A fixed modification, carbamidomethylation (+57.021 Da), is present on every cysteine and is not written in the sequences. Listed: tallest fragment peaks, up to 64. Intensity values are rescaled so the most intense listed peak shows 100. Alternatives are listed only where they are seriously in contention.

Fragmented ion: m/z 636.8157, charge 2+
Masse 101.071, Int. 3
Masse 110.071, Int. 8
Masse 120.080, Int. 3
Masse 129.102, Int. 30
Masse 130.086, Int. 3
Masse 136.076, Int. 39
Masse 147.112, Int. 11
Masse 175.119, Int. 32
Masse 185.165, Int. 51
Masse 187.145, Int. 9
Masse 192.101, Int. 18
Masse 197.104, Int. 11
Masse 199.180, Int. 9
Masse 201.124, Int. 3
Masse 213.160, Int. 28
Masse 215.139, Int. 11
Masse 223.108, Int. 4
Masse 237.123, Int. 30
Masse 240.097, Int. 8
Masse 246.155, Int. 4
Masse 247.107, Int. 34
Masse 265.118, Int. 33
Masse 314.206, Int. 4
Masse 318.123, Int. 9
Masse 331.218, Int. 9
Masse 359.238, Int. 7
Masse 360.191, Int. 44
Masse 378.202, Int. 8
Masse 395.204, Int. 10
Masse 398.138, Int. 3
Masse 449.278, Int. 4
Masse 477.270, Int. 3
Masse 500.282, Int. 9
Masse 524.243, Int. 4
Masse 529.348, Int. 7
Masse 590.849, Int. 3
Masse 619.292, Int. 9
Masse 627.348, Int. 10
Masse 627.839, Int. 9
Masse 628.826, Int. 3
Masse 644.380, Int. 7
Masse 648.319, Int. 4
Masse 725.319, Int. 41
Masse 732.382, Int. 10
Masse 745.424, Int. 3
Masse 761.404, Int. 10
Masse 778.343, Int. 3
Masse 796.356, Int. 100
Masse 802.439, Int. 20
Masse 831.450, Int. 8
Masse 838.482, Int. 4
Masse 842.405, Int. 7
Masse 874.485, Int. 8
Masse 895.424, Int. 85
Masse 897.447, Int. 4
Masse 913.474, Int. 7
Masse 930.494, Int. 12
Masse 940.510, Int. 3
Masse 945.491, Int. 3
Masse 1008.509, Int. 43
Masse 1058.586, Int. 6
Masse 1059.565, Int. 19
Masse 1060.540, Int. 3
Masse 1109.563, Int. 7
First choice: YTIVASNEYGR - 0.99
Modifications: none; Chemical formula: C56H85N15O19; Share of listed intensity explained: 66%; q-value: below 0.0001; Neutral mass: 1271.617 Da; Order taken from the database: S6-N7, Y9-G10
Annotation:
136.08	imm(Y)
175.12	y(1)
185.17	internal-IV-CO
187.15	internal-TI-CO
213.16	internal-IV
215.14	internal-TI
237.12	a(2)
247.11	b(2)-H2O
265.12	b(2)
314.21	internal-TIV
360.19	b(3)-H2O
378.20	b(3)
395.20	y(3)
449.28	a(4)
477.27	b(4)
524.24	y(4)
725.32	y(6)
778.34	y(7)-H2O
796.36	y(7)
895.42	y(8)
1008.51	y(9)
1109.56	y(10)

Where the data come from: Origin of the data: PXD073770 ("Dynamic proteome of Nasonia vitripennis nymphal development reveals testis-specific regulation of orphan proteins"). Sample: Nasonia vitripennis. Protein cleavage by trypsin. The mass spectrometer was Q Exactive HF.